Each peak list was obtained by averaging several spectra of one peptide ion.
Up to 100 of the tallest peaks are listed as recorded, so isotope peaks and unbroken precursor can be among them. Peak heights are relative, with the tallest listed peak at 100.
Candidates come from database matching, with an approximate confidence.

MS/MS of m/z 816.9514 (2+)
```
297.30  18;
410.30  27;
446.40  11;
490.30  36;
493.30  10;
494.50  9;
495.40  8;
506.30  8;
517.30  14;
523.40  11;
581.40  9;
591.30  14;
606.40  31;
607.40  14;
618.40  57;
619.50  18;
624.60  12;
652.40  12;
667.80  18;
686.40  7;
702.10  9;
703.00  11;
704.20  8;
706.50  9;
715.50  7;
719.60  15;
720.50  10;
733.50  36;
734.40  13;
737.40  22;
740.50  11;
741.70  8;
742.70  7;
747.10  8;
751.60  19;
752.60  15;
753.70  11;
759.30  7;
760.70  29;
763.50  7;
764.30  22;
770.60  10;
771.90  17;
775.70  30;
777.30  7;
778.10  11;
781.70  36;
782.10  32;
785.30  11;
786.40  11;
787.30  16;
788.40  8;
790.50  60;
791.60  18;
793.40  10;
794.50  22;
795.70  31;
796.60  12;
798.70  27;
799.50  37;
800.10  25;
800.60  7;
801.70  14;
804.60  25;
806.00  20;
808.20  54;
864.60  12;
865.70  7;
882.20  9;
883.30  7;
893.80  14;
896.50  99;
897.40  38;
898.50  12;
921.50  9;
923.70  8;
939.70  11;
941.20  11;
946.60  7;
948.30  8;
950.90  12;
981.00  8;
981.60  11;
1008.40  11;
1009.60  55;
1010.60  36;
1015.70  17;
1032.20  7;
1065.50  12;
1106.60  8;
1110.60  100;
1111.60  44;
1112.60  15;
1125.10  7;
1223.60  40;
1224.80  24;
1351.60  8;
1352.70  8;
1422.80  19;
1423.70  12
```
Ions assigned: 446.40 = y4 | 517.30 = y5 | 618.40 = y6 | 733.50 = y7 | 896.50 = y8 | 1009.60 = y9 | 1110.60 = y10 | 1223.60 = y11 | 1422.80 = y13 | 760.70 = y14^2+ | 410.30 = b4 | 523.40 = b5 | 737.40 = b7 | 1015.70 = b9 | 715.50 = y7-H2O | 506.30 = b5-NH3 | 606.40 = b6-H2O | 808.20 = precursor-H2O^2+ | 619.50 = y6 M+1 | 734.40 = y7 M+1 | 897.40 = y8 M+1 | 1010.60 = y9 M+1 | 1111.60 = y10 M+1 | 1423.70 = y13 M+1
Plausible peptides:
1) IPAQLTIYDTAGLTR: almost certain, 99%
Formula: C73H121N19O23 | Monoisotopic mass: 1631.8883 Da | Matched intensity: 42% | Protein match: Obg-like ATPase homolog (SPAC2E11.13c, O14078) | Residues: 108-122 | Residues whose order the peaks leave open: A3-Q4, G12-R15

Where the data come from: The sample was obtained from Schizosaccharomyces pombe. Precursors were fragmented using CID. Fragment tolerance: 0.5 m/z.